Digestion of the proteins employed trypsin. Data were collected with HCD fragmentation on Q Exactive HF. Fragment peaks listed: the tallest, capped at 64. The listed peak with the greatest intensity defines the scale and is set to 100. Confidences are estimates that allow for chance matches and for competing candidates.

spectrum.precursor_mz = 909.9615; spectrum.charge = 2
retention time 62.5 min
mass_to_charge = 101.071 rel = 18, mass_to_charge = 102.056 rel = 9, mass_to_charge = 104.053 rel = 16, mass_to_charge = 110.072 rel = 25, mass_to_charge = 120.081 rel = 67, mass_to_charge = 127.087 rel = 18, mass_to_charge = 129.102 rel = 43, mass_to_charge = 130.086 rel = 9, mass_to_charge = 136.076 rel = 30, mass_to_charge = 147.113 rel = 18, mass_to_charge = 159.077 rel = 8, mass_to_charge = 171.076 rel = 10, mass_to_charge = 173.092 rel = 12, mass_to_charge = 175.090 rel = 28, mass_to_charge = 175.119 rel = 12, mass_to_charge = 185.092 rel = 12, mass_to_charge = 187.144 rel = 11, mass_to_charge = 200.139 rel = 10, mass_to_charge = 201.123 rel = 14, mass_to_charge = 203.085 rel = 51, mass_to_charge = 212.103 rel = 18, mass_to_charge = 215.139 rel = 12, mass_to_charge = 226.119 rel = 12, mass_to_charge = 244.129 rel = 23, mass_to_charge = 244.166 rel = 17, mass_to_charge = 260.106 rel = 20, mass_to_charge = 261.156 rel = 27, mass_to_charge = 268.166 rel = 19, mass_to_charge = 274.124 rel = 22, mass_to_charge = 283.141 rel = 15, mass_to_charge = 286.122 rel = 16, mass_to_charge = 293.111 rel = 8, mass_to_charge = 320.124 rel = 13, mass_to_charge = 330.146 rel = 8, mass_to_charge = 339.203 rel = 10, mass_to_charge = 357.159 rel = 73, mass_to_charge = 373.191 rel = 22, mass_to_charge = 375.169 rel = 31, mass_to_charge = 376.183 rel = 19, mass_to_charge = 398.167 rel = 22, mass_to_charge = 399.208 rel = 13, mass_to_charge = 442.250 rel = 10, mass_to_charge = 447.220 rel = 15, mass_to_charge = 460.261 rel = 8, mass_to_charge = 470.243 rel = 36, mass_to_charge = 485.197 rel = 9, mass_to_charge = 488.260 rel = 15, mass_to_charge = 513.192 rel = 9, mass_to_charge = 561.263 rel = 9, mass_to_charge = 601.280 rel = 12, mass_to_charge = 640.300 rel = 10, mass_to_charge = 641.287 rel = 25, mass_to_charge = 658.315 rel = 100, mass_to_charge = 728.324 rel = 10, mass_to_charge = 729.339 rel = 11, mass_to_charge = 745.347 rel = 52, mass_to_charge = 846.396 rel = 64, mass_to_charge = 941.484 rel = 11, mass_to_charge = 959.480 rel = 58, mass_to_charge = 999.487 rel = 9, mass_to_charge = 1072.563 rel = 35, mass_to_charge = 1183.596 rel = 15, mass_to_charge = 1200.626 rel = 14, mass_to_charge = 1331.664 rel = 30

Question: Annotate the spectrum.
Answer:
147.113: y(1)
261.156: y(2)
376.183: y(3)
447.220: y(4)
561.263: y(5)
658.315: y(6)
745.347: y(7)
846.396: y(8)
959.480: y(9)
1072.563: y(10)
1200.626: y(11)
1331.664: y(12)
203.085: b(2)
274.124: b(3)
375.169: b(4)
129.102: y(1)-H2O
130.086: y(1)-NH3
244.129: y(2)-NH3
640.300: y(6)-H2O
641.287: y(6)-NH3
728.324: y(7)-NH3
1183.596: y(11)-NH3
357.159: b(4)-H2O
470.243: b(5)-H2O
601.280: b(6)-H2O
729.339: b(7)-H2O
175.090: a(2)
173.092: AT internal
185.092: SP internal
187.144: TI-CO internal
212.103: PN internal
215.139: TI internal
260.106: MQ internal
283.141: PNA internal
373.191: IMQ internal
398.167: PNAD internal
101.071: imm(Q)
104.053: imm(M)

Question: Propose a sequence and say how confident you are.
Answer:
- AMATIMQIITSPNADNK	confident, 99%

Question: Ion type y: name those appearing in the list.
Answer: y1, y2, y3, y4, y5, y6, y7, y8, y9, y10, y11 and y12.

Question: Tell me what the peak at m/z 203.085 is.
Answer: Peak m/z 203.085 -> b(2): the first 2 residues (AM), charge 1+.